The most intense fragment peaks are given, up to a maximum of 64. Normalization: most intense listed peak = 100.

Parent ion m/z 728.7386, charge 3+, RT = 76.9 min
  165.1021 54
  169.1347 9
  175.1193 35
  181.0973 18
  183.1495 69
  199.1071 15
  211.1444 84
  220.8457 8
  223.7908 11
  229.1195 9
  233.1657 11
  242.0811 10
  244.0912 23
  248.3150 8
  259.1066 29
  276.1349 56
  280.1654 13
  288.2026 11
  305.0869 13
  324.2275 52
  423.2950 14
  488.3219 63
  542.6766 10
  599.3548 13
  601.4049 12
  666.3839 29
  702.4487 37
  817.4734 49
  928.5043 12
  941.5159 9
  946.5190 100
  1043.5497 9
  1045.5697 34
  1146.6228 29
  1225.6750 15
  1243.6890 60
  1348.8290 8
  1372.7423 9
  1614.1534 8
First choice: FQPILVNEPTVEDTISILR
Certainty: 99%
Alternatives: none found
Modifications: none
Mass error: +4.7 ppm
Matched intensity: 84%
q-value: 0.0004
Source protein: Clp ATPase C-terminal domain-containing protein (SMACR_05731, A0A8S8ZH05)
Position in protein: 222-240
Protein's organism: Sordaria macrospora
Measured neutral mass: 2183.194 Da
Residues the ladder does not order: F1-Q2, P3-L5, V6-N7, S16-I17
Annotation:
175.1193 y1
181.0973 int. PT-H2O
183.1495 int. PI-CO
199.1071 int. PT
211.1444 int. PI
229.1195 int. VE
244.0912 int. NE
259.1066 b2-NH3
276.1349 b2
288.2026 y2
324.2275 int. PIL
423.2950 int. PILV
488.3219 y4
599.3548 b5
601.4049 y5
666.3839 int. PILVNE
702.4487 y6
817.4734 y7
928.5043 y8-H2O
941.5159 b8
946.5190 y8
1045.5697 y9
1146.6228 y10
1225.6750 y11-H2O
1243.6890 y11
1372.7423 y12

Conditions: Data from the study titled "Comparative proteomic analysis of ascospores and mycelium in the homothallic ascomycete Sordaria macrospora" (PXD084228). Organism: Sordaria macrospora. Sample conditions: genotype: wild type; medium: SWG medium. Enzymatic digestion was performed using trypsin. Peptides were fragmented with HCD and the spectra were recorded on Q Exactive HF.